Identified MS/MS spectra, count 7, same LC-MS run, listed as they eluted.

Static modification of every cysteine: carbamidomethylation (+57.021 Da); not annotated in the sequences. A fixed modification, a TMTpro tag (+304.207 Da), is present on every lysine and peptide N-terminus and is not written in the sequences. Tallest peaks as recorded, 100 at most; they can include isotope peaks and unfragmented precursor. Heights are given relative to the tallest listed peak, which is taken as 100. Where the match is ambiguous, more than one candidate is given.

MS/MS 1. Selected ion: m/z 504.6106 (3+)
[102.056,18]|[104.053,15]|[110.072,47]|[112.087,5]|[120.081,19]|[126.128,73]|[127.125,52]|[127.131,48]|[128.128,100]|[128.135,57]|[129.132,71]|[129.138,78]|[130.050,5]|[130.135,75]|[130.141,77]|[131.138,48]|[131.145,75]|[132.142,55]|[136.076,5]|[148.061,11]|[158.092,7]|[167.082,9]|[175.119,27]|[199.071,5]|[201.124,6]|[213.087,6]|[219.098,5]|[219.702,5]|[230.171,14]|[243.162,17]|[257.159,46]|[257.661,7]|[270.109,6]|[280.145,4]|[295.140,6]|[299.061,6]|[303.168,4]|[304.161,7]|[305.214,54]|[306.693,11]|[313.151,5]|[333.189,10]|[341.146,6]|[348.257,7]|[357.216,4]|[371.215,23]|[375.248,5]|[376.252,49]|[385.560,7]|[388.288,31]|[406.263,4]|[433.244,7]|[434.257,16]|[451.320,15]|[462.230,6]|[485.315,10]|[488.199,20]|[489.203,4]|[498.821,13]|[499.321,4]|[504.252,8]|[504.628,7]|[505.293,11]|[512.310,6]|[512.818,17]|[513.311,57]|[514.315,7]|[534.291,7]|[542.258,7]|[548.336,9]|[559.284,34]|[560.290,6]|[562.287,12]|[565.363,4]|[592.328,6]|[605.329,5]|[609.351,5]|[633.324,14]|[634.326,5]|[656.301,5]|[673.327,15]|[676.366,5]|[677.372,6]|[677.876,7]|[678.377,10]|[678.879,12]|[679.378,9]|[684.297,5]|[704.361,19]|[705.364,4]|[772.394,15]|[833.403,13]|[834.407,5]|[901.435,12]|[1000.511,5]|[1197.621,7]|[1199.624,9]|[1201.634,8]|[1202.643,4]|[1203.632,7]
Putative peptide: EASKPDGAE (prob. 90%)
Fragment matches:
102.056: immonium E
126.128: reporter
127.125: reporter
127.131: reporter
128.128: reporter
128.135: reporter
129.132: reporter
129.138: reporter
130.050: y1-H2O
130.135: reporter
130.141: reporter
131.138: reporter
131.145: reporter
132.142: reporter
148.061: y1
219.098: y2
305.214: intact tag
406.263: a1
434.257: b1
488.199: y5
489.203: y5+i
512.818: b4²⁺
592.328: b3
Probably co-isolated: AHVEVNPESAR [z=3] - y1 175.119, y3 333.189, y4 462.230, b2 513.311, y5 559.284, y6 673.327, y7 772.394, y8 901.435, y9 1000.511

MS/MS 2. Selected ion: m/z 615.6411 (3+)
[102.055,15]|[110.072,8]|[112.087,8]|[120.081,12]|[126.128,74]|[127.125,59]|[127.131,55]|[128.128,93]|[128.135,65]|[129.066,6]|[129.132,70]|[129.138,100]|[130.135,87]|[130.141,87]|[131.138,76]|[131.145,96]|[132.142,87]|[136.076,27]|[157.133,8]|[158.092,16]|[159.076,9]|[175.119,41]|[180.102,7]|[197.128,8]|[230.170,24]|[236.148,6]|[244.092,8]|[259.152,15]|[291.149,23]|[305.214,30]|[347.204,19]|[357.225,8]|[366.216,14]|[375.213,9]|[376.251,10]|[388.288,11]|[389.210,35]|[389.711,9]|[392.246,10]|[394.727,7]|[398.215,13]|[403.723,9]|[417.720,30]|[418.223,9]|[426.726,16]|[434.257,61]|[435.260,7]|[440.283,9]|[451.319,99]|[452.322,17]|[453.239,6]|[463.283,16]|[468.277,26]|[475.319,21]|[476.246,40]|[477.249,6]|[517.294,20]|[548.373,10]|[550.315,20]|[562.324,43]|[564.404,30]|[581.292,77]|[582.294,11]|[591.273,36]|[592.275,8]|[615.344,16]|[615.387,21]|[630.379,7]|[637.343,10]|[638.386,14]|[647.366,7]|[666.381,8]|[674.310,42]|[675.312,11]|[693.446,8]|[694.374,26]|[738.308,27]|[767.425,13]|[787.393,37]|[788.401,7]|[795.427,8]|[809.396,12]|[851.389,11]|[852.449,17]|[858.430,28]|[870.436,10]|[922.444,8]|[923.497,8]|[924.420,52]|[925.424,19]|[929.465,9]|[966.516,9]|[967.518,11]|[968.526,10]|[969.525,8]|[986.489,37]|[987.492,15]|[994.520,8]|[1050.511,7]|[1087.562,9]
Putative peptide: EM(ox)LTGAALM(ox)DEATR (prob. 99%)
Fragment matches:
102.055: immonium E
112.087: immonium R-NH3
126.128: reporter
127.125: reporter
127.131: reporter
128.128: reporter
128.135: reporter
129.132: reporter
129.138: reporter
130.135: reporter
130.141: reporter
131.138: reporter
131.145: reporter
132.142: reporter
158.092: y1-NH3
175.119: y1
305.214: intact tag
347.204: y3
434.257: b1
435.260: b1+i
476.246: y4
477.249: y4+i
517.294: b2-CH4SO
581.292: b2
582.294: b2+i
591.273: y5
592.275: y5+i
630.379: b3-CH4SO
666.381: a3
674.310: y6-CH4SO
675.312: y6-CH4SO+i
694.374: b3
738.308: y6
767.425: a4
787.393: y7-CH4SO
788.401: y7-CH4SO+i
795.427: b4
851.389: y7
852.449: b5
858.430: y8-CH4SO
929.465: y9-CH4SO
986.489: y10-CH4SO
987.492: y10-CH4SO+i
994.520: b7
Probably co-isolated: SASSGDDLNEIK [z=3] - y1 451.319, b2 463.283, b3 550.315, y2 564.404, b4 637.343, y3 693.446, b6 809.396, b7 924.420

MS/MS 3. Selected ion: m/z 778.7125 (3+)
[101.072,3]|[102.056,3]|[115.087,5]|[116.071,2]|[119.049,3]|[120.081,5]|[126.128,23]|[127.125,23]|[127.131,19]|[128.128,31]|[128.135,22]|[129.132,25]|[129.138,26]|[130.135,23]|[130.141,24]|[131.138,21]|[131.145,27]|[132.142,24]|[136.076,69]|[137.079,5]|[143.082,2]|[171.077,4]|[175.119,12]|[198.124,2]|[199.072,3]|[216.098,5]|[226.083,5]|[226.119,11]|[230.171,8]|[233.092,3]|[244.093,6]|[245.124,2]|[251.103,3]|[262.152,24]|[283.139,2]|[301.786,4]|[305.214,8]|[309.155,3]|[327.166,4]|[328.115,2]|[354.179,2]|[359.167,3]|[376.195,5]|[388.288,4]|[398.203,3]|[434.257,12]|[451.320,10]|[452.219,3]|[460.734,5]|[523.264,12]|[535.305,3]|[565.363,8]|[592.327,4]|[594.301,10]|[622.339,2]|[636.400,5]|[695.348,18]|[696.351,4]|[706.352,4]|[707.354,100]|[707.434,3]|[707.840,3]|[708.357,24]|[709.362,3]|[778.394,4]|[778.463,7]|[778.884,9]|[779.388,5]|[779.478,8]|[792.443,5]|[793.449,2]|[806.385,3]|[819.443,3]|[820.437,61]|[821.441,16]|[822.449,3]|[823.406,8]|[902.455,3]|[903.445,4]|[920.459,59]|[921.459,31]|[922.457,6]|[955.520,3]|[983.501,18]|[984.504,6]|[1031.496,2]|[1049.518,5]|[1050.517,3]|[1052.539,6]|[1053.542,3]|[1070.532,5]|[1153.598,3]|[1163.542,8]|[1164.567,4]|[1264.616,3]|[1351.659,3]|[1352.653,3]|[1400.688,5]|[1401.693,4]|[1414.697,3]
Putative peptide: ETGDIYSTNEPQTAFNSR (prob. 99%)
Fragment matches:
101.072: immonium Q
102.056: immonium E
120.081: immonium F
126.128: reporter
127.125: reporter
127.131: reporter
128.128: reporter
128.135: reporter
129.132: reporter
129.138: reporter
130.135: reporter
130.141: reporter
131.138: reporter
131.145: reporter
132.142: reporter
136.076: immonium Y
137.079: immonium Y+i
175.119: y1
198.124: internal-PQ-CO
216.098: internal-TN
226.083: internal-NE-H2O
226.119: internal-PQ
233.092: internal-YS-H2O
244.093: internal-NE
245.124: y2-NH3
251.103: internal-YS
262.152: y2
305.214: intact tag
309.155: internal-PQT-H2O
327.166: internal-PQT
359.167: y3-NH3
376.195: y3
398.203: internal-PQTA
434.257: b1
452.219: y8-NH3²⁺
460.734: y8²⁺
523.264: y4
535.305: b2
592.327: b3
594.301: y5
695.348: y6
696.351: y6+i
707.354: b4
708.357: b4+i
709.362: b4+2i
792.443: a5
793.449: a5+i
806.385: y7-NH3
820.437: b5
821.441: b5+i
822.449: b5+2i
823.406: y7
902.455: y8-H2O
920.459: y8
921.459: y8+i
922.457: y8+2i
983.501: b6
984.504: b6+i
1031.496: y9-H2O
1070.532: b7
1163.542: y10

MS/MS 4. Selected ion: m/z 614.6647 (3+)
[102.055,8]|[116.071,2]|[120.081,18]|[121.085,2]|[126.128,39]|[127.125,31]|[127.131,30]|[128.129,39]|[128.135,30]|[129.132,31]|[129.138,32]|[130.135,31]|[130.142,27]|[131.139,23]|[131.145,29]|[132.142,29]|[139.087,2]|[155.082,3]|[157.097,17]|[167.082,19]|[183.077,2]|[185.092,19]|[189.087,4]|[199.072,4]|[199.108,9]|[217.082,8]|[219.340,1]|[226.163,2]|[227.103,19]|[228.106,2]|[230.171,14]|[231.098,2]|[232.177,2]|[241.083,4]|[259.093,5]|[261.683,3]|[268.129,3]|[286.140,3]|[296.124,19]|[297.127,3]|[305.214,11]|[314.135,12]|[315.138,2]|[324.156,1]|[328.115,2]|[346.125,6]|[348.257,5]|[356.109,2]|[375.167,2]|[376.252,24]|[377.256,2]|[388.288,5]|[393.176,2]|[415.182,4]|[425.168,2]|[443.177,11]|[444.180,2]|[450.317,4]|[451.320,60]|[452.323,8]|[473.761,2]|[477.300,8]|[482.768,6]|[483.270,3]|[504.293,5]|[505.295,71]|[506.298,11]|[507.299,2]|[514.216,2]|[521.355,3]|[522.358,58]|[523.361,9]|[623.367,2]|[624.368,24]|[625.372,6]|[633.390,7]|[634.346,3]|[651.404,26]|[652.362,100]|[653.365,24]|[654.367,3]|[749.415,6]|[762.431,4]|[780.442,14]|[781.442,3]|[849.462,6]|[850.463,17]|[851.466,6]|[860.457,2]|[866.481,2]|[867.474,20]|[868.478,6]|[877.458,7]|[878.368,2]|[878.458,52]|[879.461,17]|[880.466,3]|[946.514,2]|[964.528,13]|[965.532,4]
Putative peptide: AEFPEPSEEAK (prob. 99%)
Fragment matches:
102.055: immonium E
120.081: immonium F
121.085: immonium F+i
126.128: reporter
127.125: reporter
127.131: reporter
128.129: reporter
128.135: reporter
129.132: reporter
129.138: reporter
130.135: reporter
130.142: reporter
131.139: reporter
131.145: reporter
132.142: reporter
157.097: internal-PS-CO
167.082: internal-PS-H2O
185.092: internal-PS
189.087: internal-SE-CO
199.072: internal-SE-H2O
199.108: internal-PE-CO
217.082: internal-SE
226.163: y1²⁺
227.103: internal-PE
228.106: internal-PE+i
231.098: internal-EE-CO
241.083: internal-EE-H2O
259.093: internal-EE
261.683: y2²⁺
296.124: internal-EPS-H2O
297.127: internal-EPS-H2O+i
305.214: intact tag
314.135: internal-EPS
315.138: internal-EPS+i
324.156: internal-PEP
328.115: internal-SEE-H2O
346.125: internal-SEE
348.257: a1
376.252: b1
377.256: b1+i
443.177: internal-EPSE
444.180: internal-EPSE+i
451.320: y1
452.323: y1+i
473.761: y6-H2O²⁺
477.300: a2
482.768: y6²⁺
483.270: y6²⁺+i
505.295: b2
506.298: b2+i
507.299: b2+2i
514.216: internal-PSEEA
522.358: y2
523.361: y2+i
624.368: a3
625.372: a3+i
633.390: y3-H2O
634.346: b3-H2O
651.404: y3
652.362: b3
653.365: b3+i
654.367: b3+2i
749.415: b4
762.431: y4-H2O
780.442: y4
781.442: y4+i
849.462: y5-H2O
850.463: a5
851.466: a5+i
867.474: y5
868.478: y5+i
878.458: b5
879.461: b5+i
880.466: b5+2i
946.514: y6-H2O
964.528: y6
965.532: y6+i

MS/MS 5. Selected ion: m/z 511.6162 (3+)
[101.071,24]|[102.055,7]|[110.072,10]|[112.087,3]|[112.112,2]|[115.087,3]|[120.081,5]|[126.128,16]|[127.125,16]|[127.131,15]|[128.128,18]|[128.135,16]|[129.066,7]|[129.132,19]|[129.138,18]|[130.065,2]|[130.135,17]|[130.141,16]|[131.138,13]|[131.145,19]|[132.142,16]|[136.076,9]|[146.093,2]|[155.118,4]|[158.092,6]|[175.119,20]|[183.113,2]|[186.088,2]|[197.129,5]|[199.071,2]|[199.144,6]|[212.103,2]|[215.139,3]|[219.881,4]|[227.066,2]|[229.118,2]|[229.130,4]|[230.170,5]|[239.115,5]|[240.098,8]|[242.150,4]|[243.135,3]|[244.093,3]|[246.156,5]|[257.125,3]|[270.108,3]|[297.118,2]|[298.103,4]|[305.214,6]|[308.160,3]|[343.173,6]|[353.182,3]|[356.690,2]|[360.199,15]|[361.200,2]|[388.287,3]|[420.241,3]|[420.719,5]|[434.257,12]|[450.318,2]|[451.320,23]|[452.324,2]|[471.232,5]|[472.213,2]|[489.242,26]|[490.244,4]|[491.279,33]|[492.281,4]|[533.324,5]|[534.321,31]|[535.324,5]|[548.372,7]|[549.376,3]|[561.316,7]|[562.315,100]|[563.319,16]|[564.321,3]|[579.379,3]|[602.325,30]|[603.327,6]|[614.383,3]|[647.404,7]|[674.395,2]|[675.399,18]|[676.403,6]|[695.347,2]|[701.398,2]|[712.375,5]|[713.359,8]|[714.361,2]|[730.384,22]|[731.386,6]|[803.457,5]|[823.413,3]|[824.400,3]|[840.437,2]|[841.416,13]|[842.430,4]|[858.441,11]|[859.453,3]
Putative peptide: EGAIQQLENAR (prob. 99%)
Fragment matches:
101.071: immonium Q
102.055: immonium E
112.087: immonium R-NH3
126.128: reporter
127.125: reporter
127.131: reporter
128.128: reporter
128.135: reporter
129.066: internal-GA
129.132: reporter
129.138: reporter
130.135: reporter
130.141: reporter
131.138: reporter
131.145: reporter
132.142: reporter
158.092: y1-NH3
175.119: y1
186.088: internal-NA
215.139: internal-LE-CO
229.130: y2-NH3
242.150: internal-IQ
243.135: internal-LE
244.093: internal-EN
246.156: y2
257.125: internal-QQ
305.214: intact tag
343.173: y3-NH3
356.690: y6-H2O²⁺
360.199: y3
361.200: y3+i
420.719: y7-H2O²⁺
434.257: b1
471.232: y4-H2O
472.213: y4-NH3
489.242: y4
490.244: y4+i
491.279: b2
492.281: b2+i
534.321: a3
535.324: a3+i
562.315: b3
563.319: b3+i
564.321: b3+2i
602.325: y5
603.327: y5+i
647.404: a4
675.399: b4
676.403: b4+i
712.375: y6-H2O
713.359: y6-NH3
714.361: y6-NH3+i
730.384: y6
731.386: y6+i
803.457: b5
840.437: y7-H2O
841.416: y7-NH3
858.441: y7

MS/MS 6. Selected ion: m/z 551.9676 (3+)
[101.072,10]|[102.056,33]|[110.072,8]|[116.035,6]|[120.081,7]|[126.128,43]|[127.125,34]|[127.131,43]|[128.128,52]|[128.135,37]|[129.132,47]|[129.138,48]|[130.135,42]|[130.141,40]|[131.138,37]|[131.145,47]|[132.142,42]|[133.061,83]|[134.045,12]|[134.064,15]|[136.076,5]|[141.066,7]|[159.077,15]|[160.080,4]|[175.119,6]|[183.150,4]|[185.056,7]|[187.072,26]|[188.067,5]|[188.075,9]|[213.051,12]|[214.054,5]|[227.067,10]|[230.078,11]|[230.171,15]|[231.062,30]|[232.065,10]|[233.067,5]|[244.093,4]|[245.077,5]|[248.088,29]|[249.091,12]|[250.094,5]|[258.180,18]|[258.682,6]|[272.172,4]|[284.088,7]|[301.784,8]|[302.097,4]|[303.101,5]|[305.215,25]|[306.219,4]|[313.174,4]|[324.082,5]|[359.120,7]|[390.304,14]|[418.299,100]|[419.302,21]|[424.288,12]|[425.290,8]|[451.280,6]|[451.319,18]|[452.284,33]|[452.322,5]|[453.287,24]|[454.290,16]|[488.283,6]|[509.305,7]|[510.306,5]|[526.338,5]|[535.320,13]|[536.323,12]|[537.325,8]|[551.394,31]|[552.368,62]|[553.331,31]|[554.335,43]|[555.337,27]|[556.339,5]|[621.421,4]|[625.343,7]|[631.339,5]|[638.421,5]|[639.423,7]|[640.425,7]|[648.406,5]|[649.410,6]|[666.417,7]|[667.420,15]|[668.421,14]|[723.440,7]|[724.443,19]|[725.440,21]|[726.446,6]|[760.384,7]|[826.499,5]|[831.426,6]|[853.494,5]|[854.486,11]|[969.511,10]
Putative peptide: DGPGEAVVHALER (prob. 90%)
Fragment matches:
102.056: immonium E
110.072: immonium H
126.128: reporter
127.125: reporter
127.131: reporter
128.128: reporter
128.135: reporter
129.132: reporter
129.138: reporter
130.135: reporter
130.141: reporter
131.138: reporter
131.145: reporter
132.142: reporter
175.119: y1
305.215: intact tag
306.219: intact tag+i
313.174: y5²⁺
488.283: y4
625.343: y5
631.339: b4
760.384: b5
831.426: b6

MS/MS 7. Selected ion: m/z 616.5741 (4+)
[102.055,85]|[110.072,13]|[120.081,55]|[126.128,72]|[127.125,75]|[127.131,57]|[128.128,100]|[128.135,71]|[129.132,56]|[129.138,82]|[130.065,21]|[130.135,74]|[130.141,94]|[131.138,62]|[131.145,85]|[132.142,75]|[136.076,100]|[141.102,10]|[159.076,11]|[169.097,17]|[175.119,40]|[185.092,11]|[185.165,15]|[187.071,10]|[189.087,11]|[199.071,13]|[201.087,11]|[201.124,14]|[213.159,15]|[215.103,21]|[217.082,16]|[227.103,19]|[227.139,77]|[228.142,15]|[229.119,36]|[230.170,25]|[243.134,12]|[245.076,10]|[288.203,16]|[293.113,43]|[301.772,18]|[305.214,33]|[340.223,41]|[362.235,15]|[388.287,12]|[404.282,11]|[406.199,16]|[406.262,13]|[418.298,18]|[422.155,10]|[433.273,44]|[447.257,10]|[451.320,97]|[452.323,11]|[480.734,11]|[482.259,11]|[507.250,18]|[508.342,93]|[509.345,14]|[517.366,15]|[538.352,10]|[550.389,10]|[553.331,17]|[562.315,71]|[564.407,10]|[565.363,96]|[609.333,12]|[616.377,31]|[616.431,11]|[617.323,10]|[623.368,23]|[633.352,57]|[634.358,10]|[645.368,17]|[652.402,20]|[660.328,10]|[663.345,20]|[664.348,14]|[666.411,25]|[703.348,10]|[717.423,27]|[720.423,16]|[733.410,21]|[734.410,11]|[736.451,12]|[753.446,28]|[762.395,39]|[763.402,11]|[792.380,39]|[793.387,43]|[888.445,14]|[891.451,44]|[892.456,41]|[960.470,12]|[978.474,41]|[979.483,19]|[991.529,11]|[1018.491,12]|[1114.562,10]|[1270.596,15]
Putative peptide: QEAESEYELVEVSTGGK (prob. 99%)
Fragment matches:
102.055: immonium E
126.128: reporter
127.125: reporter
127.131: reporter
128.128: reporter
128.135: reporter
129.132: reporter
129.138: reporter
130.135: reporter
130.141: reporter
131.138: reporter
131.145: reporter
132.142: reporter
136.076: immonium Y
305.214: intact tag
406.199: internal-YEL
422.155: internal-EYE
433.273: b1
451.320: y1
452.323: y1+i
508.342: y2
509.345: y2+i
562.315: b2
565.363: y3
633.352: b3
634.358: b3+i
666.411: y4
753.446: y5
762.395: b4
763.402: b4+i
978.474: b6
979.483: b6+i

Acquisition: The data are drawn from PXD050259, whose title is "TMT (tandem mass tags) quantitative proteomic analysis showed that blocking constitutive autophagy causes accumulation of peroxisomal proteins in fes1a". Species sampled: Arabidopsis thaliana. The study asks how autophagy contributes to acquired thermotolerance in Arabidopsis lacking the HSP70 co-chaperone FES1a. atg7 and atg7 fes1a seedlings were heat-acclimated, exposed to lethal heat stress and allowed to recover for 24 h, with unstressed seedlings as controls, in three biological replicates. Proteomes were compared by TMT quantitative proteomics. Recorded for this sample: material: seedlings; medium: MS solid medium. Protease used: trypsin. MS2 spectra: HCD, acquired on Q Exactive HF.